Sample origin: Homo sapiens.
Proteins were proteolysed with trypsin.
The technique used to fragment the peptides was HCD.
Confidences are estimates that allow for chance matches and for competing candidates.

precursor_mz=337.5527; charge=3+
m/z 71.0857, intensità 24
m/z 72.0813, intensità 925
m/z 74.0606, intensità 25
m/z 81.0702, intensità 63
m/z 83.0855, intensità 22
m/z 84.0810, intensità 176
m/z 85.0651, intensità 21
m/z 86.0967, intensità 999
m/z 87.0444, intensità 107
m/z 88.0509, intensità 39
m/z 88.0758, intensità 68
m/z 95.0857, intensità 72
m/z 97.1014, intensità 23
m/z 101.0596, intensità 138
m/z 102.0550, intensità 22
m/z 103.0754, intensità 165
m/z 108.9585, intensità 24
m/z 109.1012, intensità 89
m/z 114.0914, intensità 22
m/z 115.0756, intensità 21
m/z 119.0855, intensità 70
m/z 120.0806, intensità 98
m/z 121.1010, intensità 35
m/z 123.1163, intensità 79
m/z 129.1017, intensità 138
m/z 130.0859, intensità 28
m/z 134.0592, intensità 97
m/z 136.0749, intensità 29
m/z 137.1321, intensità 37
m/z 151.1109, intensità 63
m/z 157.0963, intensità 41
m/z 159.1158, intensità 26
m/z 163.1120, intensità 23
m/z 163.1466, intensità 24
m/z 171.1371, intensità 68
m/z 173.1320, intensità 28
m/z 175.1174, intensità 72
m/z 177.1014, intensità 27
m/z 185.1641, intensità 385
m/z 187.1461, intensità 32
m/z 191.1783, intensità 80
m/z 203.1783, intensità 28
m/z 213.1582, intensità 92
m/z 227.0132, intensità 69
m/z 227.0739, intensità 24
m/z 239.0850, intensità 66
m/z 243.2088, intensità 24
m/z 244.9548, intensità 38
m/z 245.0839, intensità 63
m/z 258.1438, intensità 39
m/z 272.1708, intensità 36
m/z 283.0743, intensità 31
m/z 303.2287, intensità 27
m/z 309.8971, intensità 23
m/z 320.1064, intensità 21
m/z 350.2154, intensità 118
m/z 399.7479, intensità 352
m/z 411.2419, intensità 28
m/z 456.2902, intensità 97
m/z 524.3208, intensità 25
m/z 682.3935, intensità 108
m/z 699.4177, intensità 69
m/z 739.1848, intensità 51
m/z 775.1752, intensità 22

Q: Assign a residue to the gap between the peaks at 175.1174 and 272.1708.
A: Between the peaks lies a gap of 97.0534, matching proline (P), for which the residue mass is 97.0528.

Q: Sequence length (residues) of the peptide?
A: Length: 9 residues.

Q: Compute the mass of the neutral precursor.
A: That works out to 1009.636 Da: (m/z − 1.00728) × 3.

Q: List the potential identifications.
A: VIVGTIRPR
Reliability: 0.98

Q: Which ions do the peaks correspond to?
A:
- 86.0967: immonium L/I
- 72.0813: immonium V
- 185.1641: a2
- 399.7479: y7^2
- 129.1017: internal VG-CO
- 350.2154: y6^2
- 682.3935: y6-NH3
- 456.2902: y8^2
- 213.1582: b2
- 175.1174: y1
- 699.4177: y6
- 157.0963: internal VG
- 258.1438: internal VGT
- 272.1708: y2
- 411.2419: y3-NH3
- 74.0606: immonium T
- 524.3208: y4-NH3

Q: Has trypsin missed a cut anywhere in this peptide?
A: The peptide contains none.

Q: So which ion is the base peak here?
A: m/z 86.0967 is identified as immonium L/I, representing the immonium ion of leucine or isoleucine.